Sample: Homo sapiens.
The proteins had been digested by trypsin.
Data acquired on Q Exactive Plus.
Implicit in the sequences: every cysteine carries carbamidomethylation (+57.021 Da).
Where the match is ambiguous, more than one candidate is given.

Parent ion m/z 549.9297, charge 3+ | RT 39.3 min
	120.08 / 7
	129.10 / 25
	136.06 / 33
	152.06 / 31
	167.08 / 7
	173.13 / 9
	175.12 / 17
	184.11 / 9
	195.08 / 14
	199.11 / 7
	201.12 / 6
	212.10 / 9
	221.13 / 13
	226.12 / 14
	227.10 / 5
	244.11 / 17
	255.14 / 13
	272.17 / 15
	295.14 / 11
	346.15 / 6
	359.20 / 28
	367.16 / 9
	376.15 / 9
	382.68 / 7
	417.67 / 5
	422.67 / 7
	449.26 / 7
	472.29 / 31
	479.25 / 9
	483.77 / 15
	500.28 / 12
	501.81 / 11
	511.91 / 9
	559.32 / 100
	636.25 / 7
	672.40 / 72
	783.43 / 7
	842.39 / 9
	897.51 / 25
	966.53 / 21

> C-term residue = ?
Residue: arginine (R).

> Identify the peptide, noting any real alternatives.
#1 NPEDKS(+79.97)PQLSLSPR, confident

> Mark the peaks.
mz,ion
559.32,y5+
672.40,y6+
472.29,y4+
359.20,y3+
897.51,y8+
966.53,y9-H3PO4+
175.12,y1+
272.17,y2+
483.77,y9-H3PO4++
195.08,b2-NH3+
226.12,internal-PQ
255.14,y2-NH3+
212.10,b2+
184.11,a2+
511.91,y13+++
173.13,internal-LS-CO
783.43,y7-NH3+
449.26,y8++
199.11,internal-PE-CO
201.12,internal-LS
227.10,internal-PE